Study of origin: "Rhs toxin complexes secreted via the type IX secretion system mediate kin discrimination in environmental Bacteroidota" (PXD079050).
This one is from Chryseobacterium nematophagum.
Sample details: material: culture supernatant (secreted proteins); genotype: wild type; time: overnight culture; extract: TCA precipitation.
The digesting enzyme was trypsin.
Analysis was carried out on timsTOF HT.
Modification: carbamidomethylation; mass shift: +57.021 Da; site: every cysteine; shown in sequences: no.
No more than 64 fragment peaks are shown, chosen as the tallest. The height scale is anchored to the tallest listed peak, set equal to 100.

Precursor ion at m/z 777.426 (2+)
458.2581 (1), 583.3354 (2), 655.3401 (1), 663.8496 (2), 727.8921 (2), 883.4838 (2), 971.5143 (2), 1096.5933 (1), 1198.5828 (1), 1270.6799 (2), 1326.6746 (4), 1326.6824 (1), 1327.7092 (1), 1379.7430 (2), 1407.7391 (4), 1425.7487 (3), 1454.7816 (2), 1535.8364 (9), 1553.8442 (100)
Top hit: VKTEGGVGKDWLHK
How sure: 99%
Calculated mass: 1552.8362 Da | Intensity explained: 86% | Cleavages seen: 7 of 13 | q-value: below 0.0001 | Measured neutral mass: 1552.837 Da | Order not shown by the fragments: T3-E4, G5-V7, G8-D10, W11-L12
Fragment assignments: 458.2581 = b4, 583.3354 = y4, 663.8496 = y12 2+, 727.8921 = y13 2+, 883.4838 = y7, 971.5143 = b10, 1096.5933 = y10, 1270.6799 = b12, 1326.6824 = y12, 1379.7430 = a13, 1407.7391 = b13, 1454.7816 = y13, 1553.8442 = precursor